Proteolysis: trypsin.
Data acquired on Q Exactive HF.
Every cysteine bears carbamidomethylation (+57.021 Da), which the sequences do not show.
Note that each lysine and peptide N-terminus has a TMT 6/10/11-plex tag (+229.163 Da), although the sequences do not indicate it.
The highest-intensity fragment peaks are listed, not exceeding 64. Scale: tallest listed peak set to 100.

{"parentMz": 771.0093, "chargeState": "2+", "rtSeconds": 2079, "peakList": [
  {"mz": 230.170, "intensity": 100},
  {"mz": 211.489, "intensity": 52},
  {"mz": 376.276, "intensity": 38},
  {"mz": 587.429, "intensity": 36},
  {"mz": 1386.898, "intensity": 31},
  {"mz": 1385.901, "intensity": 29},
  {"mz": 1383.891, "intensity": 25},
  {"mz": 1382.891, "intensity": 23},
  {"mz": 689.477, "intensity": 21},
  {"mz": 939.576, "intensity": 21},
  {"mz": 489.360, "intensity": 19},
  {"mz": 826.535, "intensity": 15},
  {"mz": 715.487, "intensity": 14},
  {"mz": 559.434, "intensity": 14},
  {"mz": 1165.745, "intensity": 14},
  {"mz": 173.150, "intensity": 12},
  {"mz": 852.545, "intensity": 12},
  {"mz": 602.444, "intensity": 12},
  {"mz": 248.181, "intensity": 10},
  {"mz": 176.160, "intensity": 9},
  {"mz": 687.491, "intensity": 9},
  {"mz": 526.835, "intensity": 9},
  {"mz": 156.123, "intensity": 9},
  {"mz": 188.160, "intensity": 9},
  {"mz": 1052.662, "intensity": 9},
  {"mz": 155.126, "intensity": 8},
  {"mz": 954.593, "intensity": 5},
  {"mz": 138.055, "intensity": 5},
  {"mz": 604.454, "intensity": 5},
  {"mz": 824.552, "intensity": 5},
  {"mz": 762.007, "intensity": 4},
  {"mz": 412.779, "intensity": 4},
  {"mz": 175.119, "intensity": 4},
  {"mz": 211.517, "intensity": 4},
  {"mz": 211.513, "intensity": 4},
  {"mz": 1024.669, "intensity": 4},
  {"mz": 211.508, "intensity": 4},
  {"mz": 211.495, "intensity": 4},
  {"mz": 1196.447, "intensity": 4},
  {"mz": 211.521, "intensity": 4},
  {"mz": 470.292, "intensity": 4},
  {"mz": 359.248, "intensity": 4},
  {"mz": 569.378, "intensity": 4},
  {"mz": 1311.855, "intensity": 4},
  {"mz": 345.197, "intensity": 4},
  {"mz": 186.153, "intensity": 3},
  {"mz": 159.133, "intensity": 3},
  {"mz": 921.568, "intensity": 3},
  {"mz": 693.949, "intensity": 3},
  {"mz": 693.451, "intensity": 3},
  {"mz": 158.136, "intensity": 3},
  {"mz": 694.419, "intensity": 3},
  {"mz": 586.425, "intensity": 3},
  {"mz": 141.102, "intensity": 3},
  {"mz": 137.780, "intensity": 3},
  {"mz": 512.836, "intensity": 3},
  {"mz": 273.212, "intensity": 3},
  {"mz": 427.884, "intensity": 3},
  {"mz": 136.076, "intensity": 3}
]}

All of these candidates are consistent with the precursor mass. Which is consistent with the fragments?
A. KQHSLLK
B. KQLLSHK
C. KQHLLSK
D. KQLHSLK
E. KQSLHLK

Choice A, KQHSLLK. How many b and y ions match? 14 for A, 6 for B, 8 for C, 9 for D and 9 for E.

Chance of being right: 99%
Annotated peaks: 376.28 -> y1 | 489.36 -> y2 | 602.44 -> y3 | 689.48 -> y4 | 826.54 -> y5 | 954.59 -> y6 | 587.43 -> b1 | 715.49 -> b2 | 852.55 -> b3 | 939.58 -> b4 | 470.29 -> b4(2+) | 1052.66 -> b5 | 526.84 -> b5(2+) | 1165.75 -> b6 | 359.25 -> y1-17 | 921.57 -> b4-18 | 559.43 -> a1 | 687.49 -> a2 | 824.55 -> a3 | 1024.67 -> a5 | 762.01 -> precursor-18(2+) | 230.17 -> whole tag